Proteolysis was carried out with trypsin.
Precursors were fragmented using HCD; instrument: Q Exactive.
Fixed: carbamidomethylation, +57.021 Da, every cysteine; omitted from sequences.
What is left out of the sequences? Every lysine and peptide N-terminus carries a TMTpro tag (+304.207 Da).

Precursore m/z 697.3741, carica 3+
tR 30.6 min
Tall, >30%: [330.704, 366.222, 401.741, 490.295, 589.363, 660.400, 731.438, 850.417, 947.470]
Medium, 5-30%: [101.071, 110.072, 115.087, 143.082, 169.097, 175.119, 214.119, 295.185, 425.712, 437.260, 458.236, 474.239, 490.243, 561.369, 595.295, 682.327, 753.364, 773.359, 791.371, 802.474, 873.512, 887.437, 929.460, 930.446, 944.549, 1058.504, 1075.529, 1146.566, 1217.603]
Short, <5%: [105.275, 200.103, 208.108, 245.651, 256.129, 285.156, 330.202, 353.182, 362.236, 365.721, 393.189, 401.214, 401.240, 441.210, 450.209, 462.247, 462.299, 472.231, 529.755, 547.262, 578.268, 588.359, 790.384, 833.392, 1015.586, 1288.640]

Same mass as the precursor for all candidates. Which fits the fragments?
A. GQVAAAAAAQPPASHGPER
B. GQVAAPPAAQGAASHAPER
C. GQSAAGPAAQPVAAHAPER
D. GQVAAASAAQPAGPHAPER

Final answer: A, GQVAAAAAAQPPASHGPER.

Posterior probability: 99%
Fragment ions: 101.071 -> Imm-Q; 110.072 -> Imm-H; 115.087 -> internal-AA-CO; 143.082 -> internal-AA; 169.097 -> internal-PA; 175.119 -> y1; 200.103 -> internal-AQ; 214.119 -> internal-AAA; 256.129 -> internal-PAS; 285.156 -> internal-AAAA; 353.182 -> internal-PPAS; 362.236 -> b1; 393.189 -> internal-PASH; 401.214 -> y3; 425.712 -> y8^2; 441.210 -> y4-NH3; 450.209 -> internal-PASHG; 458.236 -> y4; 462.299 -> a2; 474.239 -> y9^2; 490.243 -> internal-PPASH; 490.295 -> b2; 529.755 -> y10-NH3^2; 547.262 -> internal-PPASHG; 561.369 -> a3; 578.268 -> y5-NH3; 589.363 -> b3; 595.295 -> y5; 660.400 -> b4; 682.327 -> y6; 731.438 -> b5; 753.364 -> y7; 802.474 -> b6; 833.392 -> y8-NH3; 850.417 -> y8; 873.512 -> b7; 929.460 -> y9-H2O; 930.446 -> y9-NH3; 944.549 -> b8; 947.470 -> y9; 1015.586 -> b9; 1058.504 -> y10-NH3; 1075.529 -> y10; 1146.566 -> y11; 1217.603 -> y12; 1288.640 -> y13